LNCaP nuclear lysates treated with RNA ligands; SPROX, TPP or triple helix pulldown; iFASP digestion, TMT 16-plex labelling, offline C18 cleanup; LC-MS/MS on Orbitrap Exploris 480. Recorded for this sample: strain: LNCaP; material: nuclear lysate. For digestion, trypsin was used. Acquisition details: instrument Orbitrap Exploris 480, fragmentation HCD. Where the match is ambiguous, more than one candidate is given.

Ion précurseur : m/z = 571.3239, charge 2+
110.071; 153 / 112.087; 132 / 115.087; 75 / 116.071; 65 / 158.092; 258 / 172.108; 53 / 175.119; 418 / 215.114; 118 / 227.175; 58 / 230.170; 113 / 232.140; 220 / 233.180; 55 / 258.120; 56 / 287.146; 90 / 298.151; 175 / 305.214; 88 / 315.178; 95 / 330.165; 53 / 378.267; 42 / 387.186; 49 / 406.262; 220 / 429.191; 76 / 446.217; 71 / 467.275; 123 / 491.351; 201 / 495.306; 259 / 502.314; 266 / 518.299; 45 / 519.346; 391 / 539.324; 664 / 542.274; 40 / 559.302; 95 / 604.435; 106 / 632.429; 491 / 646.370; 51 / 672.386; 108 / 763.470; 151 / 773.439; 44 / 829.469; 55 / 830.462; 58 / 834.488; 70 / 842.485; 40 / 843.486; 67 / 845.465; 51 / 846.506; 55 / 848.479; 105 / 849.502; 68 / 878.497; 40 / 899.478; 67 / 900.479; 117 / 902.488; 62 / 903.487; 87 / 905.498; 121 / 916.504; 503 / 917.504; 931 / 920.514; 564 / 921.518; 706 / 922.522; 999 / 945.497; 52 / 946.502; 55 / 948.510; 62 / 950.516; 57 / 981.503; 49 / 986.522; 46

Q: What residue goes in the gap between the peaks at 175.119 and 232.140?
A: Observed difference: 57.021. Matching residue: glycine (G). Residue mass: 57.021.

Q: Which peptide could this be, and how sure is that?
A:
1. [TMTpro]-TILMM[Oxidation]GR - 0.95

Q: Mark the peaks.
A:
ion	m/z
y1	175.12
y2	232.14
b1	406.26
b2	519.35
b3	632.43
b4	763.47
y1-NH3	158.09
y2-NH3	215.11
y3-CH4SO	315.18
y4-CH4SO	446.22
y5-CH4SO	559.30
y6-CH4SO	672.39
b5-CH4SO	846.51
a1	378.27
a2	491.35
a3	604.44
precursor-CH4SO++	539.32
immonium R-NH3	112.09
whole tag	305.21

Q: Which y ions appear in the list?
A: y1 and y2.

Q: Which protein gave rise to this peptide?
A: Elongation factor 2 (EEF2, P13639), residues 450 to 456.

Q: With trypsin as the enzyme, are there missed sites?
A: It has none.